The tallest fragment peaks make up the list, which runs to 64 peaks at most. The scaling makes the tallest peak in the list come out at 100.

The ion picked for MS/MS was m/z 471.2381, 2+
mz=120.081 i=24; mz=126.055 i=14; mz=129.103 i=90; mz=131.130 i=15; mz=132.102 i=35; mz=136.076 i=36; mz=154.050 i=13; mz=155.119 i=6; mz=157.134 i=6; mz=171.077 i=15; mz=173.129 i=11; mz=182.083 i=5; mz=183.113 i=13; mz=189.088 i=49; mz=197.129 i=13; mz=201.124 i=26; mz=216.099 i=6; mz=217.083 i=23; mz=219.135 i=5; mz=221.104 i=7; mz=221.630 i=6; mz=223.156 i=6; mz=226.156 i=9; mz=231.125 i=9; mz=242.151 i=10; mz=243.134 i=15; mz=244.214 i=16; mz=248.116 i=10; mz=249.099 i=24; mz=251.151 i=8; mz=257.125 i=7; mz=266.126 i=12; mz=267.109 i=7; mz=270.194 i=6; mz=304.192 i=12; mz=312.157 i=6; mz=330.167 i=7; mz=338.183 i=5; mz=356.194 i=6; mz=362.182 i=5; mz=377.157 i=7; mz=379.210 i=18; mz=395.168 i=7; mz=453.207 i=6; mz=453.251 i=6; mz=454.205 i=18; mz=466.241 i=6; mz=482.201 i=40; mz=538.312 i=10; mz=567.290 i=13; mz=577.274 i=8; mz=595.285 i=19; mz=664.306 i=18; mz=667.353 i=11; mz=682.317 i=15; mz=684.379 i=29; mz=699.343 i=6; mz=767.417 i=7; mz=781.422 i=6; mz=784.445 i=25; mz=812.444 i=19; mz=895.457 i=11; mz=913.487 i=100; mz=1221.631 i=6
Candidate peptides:
1) SEQHISQL [confident, 99%]
Mods: none
Formula: C39H64N12O15
Calculated monoisotopic mass: 940.4614 Da
Matched intensity: 31%
Bond coverage: 5 of 7
Taxon: Homo sapiens
Ion assignments: y_1 132.102 | b_2 217.083 | b_4 482.201 | b_5 595.285 | b_6 682.317 | y_2-H2O 242.151 | y_2-NH3 243.134 | y_3-NH3 330.167 | b_5-H2O 577.274 | b_6-H2O 664.306 | a_2 189.088 | a_4 454.205 | a_5 567.290 | int HIS 338.183 | int EQH-H2O 377.157 | int QHI 379.210 | int EQH 395.168 | int QHIS 466.241

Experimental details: The sample was taken from Homo sapiens. The peptides went into the measurement without being digested by a protease. Note that the instrument was orbitrap.